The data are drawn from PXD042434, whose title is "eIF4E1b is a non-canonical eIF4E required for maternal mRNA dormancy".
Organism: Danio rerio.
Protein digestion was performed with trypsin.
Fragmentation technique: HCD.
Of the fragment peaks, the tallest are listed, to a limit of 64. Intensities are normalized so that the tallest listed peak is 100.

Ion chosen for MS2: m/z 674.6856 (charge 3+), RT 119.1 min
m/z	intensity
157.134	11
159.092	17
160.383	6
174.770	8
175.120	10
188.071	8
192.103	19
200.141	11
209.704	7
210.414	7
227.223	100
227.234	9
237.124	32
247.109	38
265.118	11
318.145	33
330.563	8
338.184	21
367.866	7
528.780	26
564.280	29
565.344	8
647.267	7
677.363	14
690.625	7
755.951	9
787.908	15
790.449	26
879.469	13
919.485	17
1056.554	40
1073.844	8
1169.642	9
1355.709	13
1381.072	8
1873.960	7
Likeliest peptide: YTALFADAIHELLPEYR, 0.99
Mods: none; Theoretical neutral mass: 2021.0258 Da; Precursor mass error: +4.5 ppm; Matched intensity: 53%; From protein: DNA replication licensing factor MCM7 (mcm7, Q7ZVL6); Species: Danio rerio; Residues the ladder does not order: Y1-T2, A3-A6, D7-A8, P14-E15
Peaks accounted for: 175.12 y1 | 237.12 a2 | 247.11 b2-H2O | 265.12 b2 | 318.15 b3-H2O | 338.18 y2 | 528.78 y8²⁺ | 564.28 y4 | 677.36 y5 | 790.45 y6 | 879.47 y15²⁺ | 919.49 y7 | 1056.55 y8 | 1169.64 y9 | 1355.71 y11